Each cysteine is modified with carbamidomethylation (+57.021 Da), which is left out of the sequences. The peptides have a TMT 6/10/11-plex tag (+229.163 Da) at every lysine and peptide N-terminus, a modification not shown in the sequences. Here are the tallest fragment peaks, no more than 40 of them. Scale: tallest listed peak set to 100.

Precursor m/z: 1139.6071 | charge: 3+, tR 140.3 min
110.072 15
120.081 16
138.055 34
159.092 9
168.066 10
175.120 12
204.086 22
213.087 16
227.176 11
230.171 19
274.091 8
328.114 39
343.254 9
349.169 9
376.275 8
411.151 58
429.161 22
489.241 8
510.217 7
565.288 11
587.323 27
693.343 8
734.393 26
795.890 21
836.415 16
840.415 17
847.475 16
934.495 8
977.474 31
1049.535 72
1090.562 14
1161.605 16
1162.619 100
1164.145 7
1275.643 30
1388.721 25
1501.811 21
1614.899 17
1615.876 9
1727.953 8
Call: IEDFLSDLPDDTVLLLLNAIHFQGFWR, 99%
Monoisotopic mass: 3415.8019 Da; Intensity explained: 73%; Backbone bonds with an ion: 17 of 26; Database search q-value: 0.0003; Organism: Bos taurus; Order not shown by the fragments: E2-D3, S6-D7, P9-L14, G24-W26
Interpreted peaks: 175.120 [y1]; 565.288 [y4]; 693.343 [y5]; 840.415 [y6]; 977.474 [y7]; 489.241 [y7²⁺]; 1090.562 [y8]; 1161.605 [y9]; 1275.643 [y10]; 1388.721 [y11]; 1501.811 [y12]; 1614.899 [y13]; 343.254 [b1]; 587.323 [b3]; 734.393 [b4]; 847.475 [b5]; 1049.535 [b7]; 1162.619 [b8]; 213.087 [int(PD)]; 227.176 [int(LL)]; 328.114 [int(PDD)]; 429.161 [int(PDDT)]; 110.072 [imm H]; 120.081 [imm F]; 159.092 [imm W]; 230.171 [tag ion]

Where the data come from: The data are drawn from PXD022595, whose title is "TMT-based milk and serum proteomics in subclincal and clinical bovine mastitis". The biological material was derived from Bos taurus. Sample conditions: material: serum. Proteins were proteolysed with trypsin. Instrument: Q Exactive.